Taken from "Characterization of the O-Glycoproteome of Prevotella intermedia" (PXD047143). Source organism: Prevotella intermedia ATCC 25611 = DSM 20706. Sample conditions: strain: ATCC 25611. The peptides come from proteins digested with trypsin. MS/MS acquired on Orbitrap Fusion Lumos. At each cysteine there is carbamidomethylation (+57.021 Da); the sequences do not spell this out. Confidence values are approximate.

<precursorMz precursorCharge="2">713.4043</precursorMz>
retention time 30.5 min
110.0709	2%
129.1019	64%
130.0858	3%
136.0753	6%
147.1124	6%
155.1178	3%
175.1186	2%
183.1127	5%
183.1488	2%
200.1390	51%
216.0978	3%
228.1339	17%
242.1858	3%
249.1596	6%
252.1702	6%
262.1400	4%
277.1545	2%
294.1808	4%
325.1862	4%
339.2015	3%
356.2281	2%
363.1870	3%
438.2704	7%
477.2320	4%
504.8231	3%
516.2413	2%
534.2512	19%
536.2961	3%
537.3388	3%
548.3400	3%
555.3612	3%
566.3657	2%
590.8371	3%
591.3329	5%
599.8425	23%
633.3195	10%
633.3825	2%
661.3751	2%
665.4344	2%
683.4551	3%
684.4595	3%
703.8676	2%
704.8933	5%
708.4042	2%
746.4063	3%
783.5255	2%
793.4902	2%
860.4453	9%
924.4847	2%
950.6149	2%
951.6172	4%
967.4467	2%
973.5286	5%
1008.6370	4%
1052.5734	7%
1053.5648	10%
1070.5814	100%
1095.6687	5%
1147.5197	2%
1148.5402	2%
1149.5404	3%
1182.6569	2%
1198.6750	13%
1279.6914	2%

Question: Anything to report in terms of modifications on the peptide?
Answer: None.

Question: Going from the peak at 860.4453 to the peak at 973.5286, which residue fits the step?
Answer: Between the peaks lies a gap of 113.0833, matching leucine or isoleucine (L/I), for which the residue mass is 113.0841.

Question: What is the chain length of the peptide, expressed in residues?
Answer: Peptide length = 13 residues.

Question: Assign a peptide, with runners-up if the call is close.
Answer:
1. NIKPLNIVGNTDK - firm, 99%

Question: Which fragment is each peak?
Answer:
mz,ion
147.1124,y1
262.1400,y2
363.1870,y3
477.2320,y4
534.2512,y5
633.3195,y6
746.4063,y7
860.4453,y8
973.5286,y9
1070.5814,y10
1198.6750,y11
599.8425,y11++
228.1339,b2
356.2281,b3
566.3657,b5
793.4902,b7
1279.6914,b12
129.1019,y1-H2O
130.0858,y1-NH3
516.2413,y5-H2O
1052.5734,y10-H2O
1053.5648,y10-NH3
590.8371,y11-H2O++
591.3329,y11-NH3++
339.2015,b3-NH3
438.2704,b8-NH3++
200.1390,a2
704.8933,precursor-NH3++
242.1858,internal IK
325.1862,internal PLN
537.3388,internal PLNIV
Further peaks fit a co-eluting peptide: TGGLSGPAVKPVALR, charge 2, m/z 711.92; its peaks: y1 175.1186, b3 216.0978, y5 555.3612, y6 683.4551, y9 950.6149